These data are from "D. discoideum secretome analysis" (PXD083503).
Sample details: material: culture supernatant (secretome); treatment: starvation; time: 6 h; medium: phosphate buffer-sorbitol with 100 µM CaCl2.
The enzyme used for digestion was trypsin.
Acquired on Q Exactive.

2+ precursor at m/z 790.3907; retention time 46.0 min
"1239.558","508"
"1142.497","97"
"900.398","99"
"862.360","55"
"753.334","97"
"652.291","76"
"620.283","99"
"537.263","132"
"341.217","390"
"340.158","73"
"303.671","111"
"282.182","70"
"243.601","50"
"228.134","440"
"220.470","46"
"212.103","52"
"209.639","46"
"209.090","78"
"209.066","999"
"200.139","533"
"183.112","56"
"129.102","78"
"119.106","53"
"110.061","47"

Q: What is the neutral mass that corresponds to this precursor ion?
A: 1578.767 Da, the result of (m/z minus 1.00728) times 2.

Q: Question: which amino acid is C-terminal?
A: Lysine, K.

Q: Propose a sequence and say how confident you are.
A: NLLPNQFTDFNEK, 99%

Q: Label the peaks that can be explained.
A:
537.263,y4
652.291,y5
753.334,y6
900.398,y7
1142.497,y9
1239.558,y10
620.283,y10(2+)
228.134,b2
341.217,b3
129.102,y1-H2O
200.139,a2
212.103,int PN
340.158,int PNQ

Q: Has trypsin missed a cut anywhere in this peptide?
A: None present.

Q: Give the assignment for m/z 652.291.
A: m/z 652.291, ion y5, the last 5 residues (DFNEK), charge 1+.

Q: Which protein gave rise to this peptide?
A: Glycoprotein 130 (gp130, Q95US4), residues 431 to 443.